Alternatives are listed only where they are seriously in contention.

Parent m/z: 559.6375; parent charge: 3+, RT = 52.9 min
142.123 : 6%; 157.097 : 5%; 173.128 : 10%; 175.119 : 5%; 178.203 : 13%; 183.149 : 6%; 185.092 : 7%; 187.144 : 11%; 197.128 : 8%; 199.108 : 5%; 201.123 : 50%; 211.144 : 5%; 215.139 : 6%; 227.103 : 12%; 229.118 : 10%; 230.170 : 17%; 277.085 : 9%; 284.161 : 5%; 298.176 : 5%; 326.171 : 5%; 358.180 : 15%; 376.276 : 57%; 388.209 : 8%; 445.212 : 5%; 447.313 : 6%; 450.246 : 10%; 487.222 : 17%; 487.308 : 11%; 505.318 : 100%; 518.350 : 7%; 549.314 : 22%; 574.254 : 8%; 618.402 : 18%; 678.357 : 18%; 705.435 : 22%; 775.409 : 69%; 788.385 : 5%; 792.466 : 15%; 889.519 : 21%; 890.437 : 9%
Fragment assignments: y1 +K[+229.1629] 376.276; y2 +E 505.318; y3 +I 618.402; y4 +S 705.435; y5 +S 792.466; y6 +P 889.519; b2 +IT 215.139; b7 788.385; y2-H2O 487.308; b2-H2O 197.128; b3-H2O 284.161; a2 187.144; internal-SP-CO 157.097; internal-SI-CO 173.128; internal-PL-CO 183.149; internal-SP 185.092; internal-EP-CO 199.108; internal-SI 201.123; internal-PL 211.144; internal-EP 227.103; internal-M[+15.9949]E 277.085; internal-SPL 298.176; internal-PLM[+15.9949] 358.180; internal-SPLM[+15.9949] 445.212; internal-PLM[+15.9949]E 487.222; tag ion 230.170
Assignment: ITSPLM[+15.9949]EPSSIEK[+229.1629] [95%]
Molecular formula: C70[13C]4H126N15[15N]O25S; Calculated mass: 1675.8905 Da; Mass error: +0.1 ppm; Backbone bonds with an ion: 7 of 12; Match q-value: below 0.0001; Protein: Proteasome subunit alpha type-5 (Psma5, Q9Z2U1); Residues: 54-66; Species: Mus musculus; Observed mass: 1675.891 Da

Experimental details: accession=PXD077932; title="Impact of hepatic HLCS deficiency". The sample was prepared from Mus musculus. Recorded for this sample: run type: fraction series; material: liver; genotype: Hlcs floxed; time: 24 h fasted; tmt mix: eGFP-injected control and iCre-injected Hlcs liver knockout; fraction: 20. Proteolysis was carried out with trypsin. These are HCD spectra acquired on Orbitrap Fusion Lumos.